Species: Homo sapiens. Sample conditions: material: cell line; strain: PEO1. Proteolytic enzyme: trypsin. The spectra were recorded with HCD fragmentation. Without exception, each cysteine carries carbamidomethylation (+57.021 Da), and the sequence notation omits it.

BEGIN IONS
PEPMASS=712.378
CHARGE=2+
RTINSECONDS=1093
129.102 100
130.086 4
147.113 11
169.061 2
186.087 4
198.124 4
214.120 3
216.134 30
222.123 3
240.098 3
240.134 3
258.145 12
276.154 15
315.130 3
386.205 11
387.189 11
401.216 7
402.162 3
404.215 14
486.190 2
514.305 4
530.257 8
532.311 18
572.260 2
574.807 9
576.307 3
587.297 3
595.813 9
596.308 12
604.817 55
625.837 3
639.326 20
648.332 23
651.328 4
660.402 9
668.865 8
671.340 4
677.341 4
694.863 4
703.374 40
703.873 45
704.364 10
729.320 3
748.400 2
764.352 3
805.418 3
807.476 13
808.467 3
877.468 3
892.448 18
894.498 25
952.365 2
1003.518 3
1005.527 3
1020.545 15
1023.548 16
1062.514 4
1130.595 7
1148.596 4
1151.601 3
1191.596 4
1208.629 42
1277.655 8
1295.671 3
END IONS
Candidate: SKGQESFKKQEK, 99%
PTMs: none
Formula: C61H102N18O21
Calculated monoisotopic mass: 1422.7467 Da
Matched intensity: 87%
Backbone bonds with an ion: 11 of 11
From protein: Nucleophosmin (NPM1, P06748)
Position in protein: 222-233
Taxon: Homo sapiens
Neutral mass: 1422.741 Da
Residues the ladder does not order: none
Fragment ions: y1-H2O = 129.102, y1-NH3 = 130.086, y1 = 147.113, int(GQ) = 186.087, b2-H2O = 198.124, b2 = 216.134, y2-H2O = 258.145, y2 = 276.154, int(GQE) = 315.130, y3-H2O = 386.205, y3-NH3 = 387.189, b4 = 401.216, int(GQES) = 402.162, y3 = 404.215, y4-H2O = 514.305, b5 = 530.257, y4 = 532.311, b10^2 = 574.807, y9^2 = 576.307, y10-H2O^2 = 595.813, y10-NH3^2 = 596.308, y10^2 = 604.817, b11^2 = 639.326, y5 = 660.402, y11^2 = 668.865, parent-H2O^2 = 703.374, parent-NH3^2 = 703.873, b7 = 764.352, y6 = 807.476, y7-NH3 = 877.468, b8 = 892.448, y7 = 894.498, b9-NH3 = 1003.518, y8-H2O = 1005.527, b9 = 1020.545, y8 = 1023.548, b10-H2O = 1130.595, b10 = 1148.596, y9 = 1151.601, y10-NH3 = 1191.596, y10 = 1208.629, b11 = 1277.655